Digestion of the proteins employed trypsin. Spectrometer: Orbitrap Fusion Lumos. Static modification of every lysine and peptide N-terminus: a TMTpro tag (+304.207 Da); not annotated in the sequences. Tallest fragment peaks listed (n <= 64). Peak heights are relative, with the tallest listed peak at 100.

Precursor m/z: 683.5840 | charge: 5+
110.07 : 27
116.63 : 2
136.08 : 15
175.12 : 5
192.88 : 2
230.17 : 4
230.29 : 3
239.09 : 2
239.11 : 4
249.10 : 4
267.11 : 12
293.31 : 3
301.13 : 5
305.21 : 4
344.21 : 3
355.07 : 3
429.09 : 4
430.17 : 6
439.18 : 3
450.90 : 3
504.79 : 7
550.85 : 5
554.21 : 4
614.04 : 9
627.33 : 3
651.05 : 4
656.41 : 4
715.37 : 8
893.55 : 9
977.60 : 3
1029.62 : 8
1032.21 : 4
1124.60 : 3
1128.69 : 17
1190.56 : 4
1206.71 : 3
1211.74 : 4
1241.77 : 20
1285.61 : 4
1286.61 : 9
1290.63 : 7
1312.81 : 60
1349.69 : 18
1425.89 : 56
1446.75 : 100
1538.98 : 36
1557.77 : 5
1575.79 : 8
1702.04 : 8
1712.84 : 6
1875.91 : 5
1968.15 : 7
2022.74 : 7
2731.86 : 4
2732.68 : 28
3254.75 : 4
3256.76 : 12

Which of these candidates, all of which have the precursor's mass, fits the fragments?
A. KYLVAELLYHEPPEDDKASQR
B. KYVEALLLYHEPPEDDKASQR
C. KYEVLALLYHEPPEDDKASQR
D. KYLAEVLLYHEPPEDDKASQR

It is C, KYEVLALLYHEPPEDDKASQR. In terms of matched b and y ions, the counts are 13 for A, 14 for B, 16 for C and 13 for D.

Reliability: near certain, 99%
Annotated peaks: 175.12 is y1 +R, 893.55 is y5, 504.79 is y6++ +D, 1349.69 is y9 +PED, 1446.75 is y10 +P, 1575.79 is y11 +E, 1712.84 is y12 +H, 1875.91 is y13 +Y, 1029.62 is b3 +KYE, 1128.69 is b4 +V, 1241.77 is b5 +L, 1312.81 is b6 +A, 1425.89 is b7 +L, 1538.98 is b8 +L, 1702.04 is b9 +Y, 1968.15 is b11 +HE, 715.37 is y10-NH3++, 1557.77 is y11-H2O, 239.11 is HE-CO internal, 249.10 is HE-H2O internal, 267.11 is HE internal, 301.13 is YH internal, 430.17 is YHE internal, 439.18 is PPED internal, 554.21 is PPEDD internal, 110.07 is immonium H, 136.08 is immonium Y, 305.21 is whole tag